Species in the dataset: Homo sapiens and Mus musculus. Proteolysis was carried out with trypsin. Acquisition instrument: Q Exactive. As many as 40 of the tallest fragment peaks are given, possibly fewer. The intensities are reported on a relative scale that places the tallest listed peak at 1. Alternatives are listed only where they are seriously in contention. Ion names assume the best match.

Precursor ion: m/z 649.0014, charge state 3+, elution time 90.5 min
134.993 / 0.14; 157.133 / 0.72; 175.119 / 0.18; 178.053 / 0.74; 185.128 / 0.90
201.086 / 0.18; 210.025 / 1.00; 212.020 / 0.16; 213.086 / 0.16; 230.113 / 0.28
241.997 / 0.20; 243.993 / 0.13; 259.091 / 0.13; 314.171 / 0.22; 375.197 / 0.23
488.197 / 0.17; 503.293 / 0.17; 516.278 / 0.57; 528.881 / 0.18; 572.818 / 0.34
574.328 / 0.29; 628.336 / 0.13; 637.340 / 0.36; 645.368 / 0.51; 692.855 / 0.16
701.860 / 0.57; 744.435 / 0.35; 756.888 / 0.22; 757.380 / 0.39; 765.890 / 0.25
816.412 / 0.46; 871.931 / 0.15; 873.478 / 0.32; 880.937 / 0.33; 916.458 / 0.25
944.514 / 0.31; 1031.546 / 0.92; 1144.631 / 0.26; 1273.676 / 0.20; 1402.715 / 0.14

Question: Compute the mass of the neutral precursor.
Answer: The neutral mass is 1943.982 Da, from (m/z − 1.00728) × 3.

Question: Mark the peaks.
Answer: 175.119 y1; 375.197 y3; 503.293 y4; 574.328 y5; 645.368 y6; 744.435 y7; 873.478 y8; 944.514 y9; 1031.546 y10; 516.278 y10^2; 1144.631 y11; 572.818 y11^2; 1273.676 y12; 637.340 y12^2; 1402.715 y13; 701.860 y13^2; 765.890 y14^2; 816.412 y15^2; 880.937 y16^2; 916.458 y17^2; 185.128 b2; 314.171 b3; 628.336 y6-17; 692.855 y13-18^2; 756.888 y14-18^2; 757.380 y14-17^2; 871.931 y16-18^2; 157.133 a2; 201.086 int(AE); 230.113 int(TQ); 259.091 int(EE); 488.197 int(ETQE)

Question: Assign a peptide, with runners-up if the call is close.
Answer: LAETQEEISAEVAAKAER [almost certain]